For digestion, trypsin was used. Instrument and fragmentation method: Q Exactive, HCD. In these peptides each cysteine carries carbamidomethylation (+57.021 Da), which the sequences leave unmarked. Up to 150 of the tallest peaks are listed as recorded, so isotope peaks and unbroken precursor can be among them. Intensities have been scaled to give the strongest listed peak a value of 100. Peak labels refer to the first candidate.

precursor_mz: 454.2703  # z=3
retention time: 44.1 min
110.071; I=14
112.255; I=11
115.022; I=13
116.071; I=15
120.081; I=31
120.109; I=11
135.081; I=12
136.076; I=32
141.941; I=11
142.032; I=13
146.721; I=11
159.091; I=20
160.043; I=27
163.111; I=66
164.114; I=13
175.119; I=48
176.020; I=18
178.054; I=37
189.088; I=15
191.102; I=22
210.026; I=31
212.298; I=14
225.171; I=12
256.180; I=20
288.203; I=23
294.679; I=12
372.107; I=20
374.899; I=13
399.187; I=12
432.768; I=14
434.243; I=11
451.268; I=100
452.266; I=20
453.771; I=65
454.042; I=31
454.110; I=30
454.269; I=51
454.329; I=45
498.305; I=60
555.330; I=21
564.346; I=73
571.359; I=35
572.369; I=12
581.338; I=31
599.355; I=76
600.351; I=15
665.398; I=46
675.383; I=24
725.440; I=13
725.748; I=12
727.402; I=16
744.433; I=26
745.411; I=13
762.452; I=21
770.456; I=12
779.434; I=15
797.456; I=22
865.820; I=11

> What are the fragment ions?
175.12 y1+ +R
288.20 y2+ +L
451.27 y3+ +Y
564.35 y4+ +I
665.40 y5+ +T
762.45 y6+ +P
256.18 b2+ +VR
498.31 b4+ +LE
599.36 b5+ +T
797.46 b7+ +PT
434.24 y3-NH3+
744.43 y6-H2O+
120.08 b2-NH3++
581.34 b5-H2O+
779.43 b7-H2O+
571.36 a5+
454.27 precursor+++
136.08 Imm-Y

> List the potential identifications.
VRLETPTIYLR (99%)